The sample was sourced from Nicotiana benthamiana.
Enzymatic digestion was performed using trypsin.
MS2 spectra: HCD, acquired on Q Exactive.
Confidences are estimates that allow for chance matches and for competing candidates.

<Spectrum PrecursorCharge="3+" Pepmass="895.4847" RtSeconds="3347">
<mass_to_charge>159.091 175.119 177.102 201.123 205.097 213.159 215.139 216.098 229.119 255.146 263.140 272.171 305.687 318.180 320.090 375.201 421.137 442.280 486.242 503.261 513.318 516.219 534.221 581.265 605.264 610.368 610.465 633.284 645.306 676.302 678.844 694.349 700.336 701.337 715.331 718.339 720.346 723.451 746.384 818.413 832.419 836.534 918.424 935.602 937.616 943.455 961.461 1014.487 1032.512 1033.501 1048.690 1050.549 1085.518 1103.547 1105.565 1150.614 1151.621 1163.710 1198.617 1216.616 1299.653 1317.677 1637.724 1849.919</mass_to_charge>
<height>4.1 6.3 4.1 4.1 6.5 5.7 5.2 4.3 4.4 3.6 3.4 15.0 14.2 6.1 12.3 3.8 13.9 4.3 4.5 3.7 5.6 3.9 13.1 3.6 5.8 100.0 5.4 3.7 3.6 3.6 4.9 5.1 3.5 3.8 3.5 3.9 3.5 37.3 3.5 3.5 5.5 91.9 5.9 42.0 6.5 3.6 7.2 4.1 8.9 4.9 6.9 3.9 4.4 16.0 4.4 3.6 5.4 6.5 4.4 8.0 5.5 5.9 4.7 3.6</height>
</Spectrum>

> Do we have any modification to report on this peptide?
Yes, oxidation on M15.

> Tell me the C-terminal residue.
R, that is, arginine.

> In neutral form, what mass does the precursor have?
2683.432 Da. Working: subtract the proton mass 1.00728 from the m/z, then multiply by 3.

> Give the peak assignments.
175.12 → y1 +R
272.17 → y2 +P
442.28 → y4 +GI
513.32 → y5 +A
610.37 → y6 +P
305.69 → y6^2
723.45 → y7 +I
836.53 → y8 +I
935.60 → y9 +V
1048.69 → y10 +L
1163.71 → y11 +D
205.10 → b2 +GF
318.18 → b3 +L
375.20 → b4 +G
503.26 → b5 +Q
832.42 → b8 +SEL
961.46 → b9 +E
1103.55 → b11 +AA
1216.62 → b12 +L
1317.68 → b13 +T
255.15 → y2-NH3
943.46 → b9-H2O
1014.49 → b10-H2O
1085.52 → b11-H2O
1198.62 → b12-H2O
1299.65 → b13-H2O
177.10 → a2
201.12 → internal-DL-CO
213.16 → internal-LV
215.14 → internal-LT
216.10 → internal-QS
229.12 → internal-DL
320.09 → internal-GM(ox)D
421.14 → internal-TGM(ox)D

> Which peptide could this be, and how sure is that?
GFLGQSELEAALTGM(ox)DLVIIPAGIPR 0.99

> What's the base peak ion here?
m/z 610.368 represents y6, namely the last 6 residues (PAGIPR), charge 1+.

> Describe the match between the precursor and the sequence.
The calculated value is m/z 895.4824, and the resulting error is +2.5 ppm.

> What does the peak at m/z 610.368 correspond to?
You are looking at y6 at m/z 610.368, which corresponds to the last 6 residues (PAGIPR), charge 1+.

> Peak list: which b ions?
b2, b3, b4, b5, b8, b9, b11, b12 and b13.